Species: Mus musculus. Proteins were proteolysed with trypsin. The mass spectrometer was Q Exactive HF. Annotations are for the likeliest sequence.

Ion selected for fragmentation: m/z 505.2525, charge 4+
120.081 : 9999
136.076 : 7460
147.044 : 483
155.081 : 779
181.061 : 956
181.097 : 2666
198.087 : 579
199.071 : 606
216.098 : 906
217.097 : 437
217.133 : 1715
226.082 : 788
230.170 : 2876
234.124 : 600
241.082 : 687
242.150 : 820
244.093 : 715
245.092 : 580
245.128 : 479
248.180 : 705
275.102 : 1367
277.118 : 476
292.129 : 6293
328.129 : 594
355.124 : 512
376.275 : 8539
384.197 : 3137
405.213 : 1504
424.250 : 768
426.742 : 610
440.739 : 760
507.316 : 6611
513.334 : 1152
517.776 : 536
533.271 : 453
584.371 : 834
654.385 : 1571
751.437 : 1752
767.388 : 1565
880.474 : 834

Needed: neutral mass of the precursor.
2016.981 Da. Working: subtract the proton mass 1.00728 from the m/z, then multiply by 4.

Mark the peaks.
376.28 → y(1) +K(tmt)
507.32 → y(2) +M
654.39 → y(3) +F
751.44 → y(4) +P
880.47 → y(5) +E
440.74 → y(5)^2
292.13 → b(2) +YQ
405.21 → b(3) +L
533.27 → b(4) +Q
275.10 → b(2)-17
198.09 → QS-18 internal
216.10 → QS internal
217.13 → PF-28 internal
226.08 → EN-18 internal
242.15 → QL internal
244.09 → EN internal
245.13 → PF internal
277.12 → FE internal
120.08 → immonium F
136.08 → immonium Y
230.17 → intact tag

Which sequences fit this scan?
{"YQLQSQENFEPFMK(tmt)": 0.99}